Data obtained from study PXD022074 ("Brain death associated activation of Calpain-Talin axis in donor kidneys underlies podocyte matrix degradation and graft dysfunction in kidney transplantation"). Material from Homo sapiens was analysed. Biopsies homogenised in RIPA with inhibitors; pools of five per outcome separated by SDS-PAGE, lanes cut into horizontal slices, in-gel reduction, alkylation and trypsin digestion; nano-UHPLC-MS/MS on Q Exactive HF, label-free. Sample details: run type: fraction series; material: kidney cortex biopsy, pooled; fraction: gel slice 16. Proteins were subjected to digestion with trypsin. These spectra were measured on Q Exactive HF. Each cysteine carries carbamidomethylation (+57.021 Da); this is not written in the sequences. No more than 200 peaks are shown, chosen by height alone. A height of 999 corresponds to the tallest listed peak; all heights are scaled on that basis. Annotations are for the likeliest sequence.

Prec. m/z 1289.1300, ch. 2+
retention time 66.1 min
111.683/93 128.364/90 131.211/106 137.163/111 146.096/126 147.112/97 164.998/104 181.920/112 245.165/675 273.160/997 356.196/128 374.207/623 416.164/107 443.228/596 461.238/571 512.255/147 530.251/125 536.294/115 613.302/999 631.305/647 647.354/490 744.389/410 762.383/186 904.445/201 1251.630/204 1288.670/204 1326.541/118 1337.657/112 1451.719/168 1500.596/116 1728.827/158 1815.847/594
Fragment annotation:
m/z 147.112: y1 +K
m/z 647.354: y5
m/z 762.383: y6 +D
m/z 904.445: y8 +AA
m/z 1251.630: y11 +YAL
m/z 1451.719: y13 +AE
m/z 1728.827: y16 +GGY
m/z 273.160: b2 +[Delta:H(2)C(2)]-VF
m/z 374.207: b3 +T
m/z 461.238: b4 +S
m/z 1815.847: b18
m/z 356.196: b3-H2O
m/z 443.228: b4-H2O
m/z 530.251: b5-H2O
m/z 631.305: b6-H2O
m/z 744.389: b7-H2O
m/z 245.165: a2
Match: [Delta:H(2)C(2)]-VFTSSTISGGYAEYALAADHTVYK [40%]; or other [60%]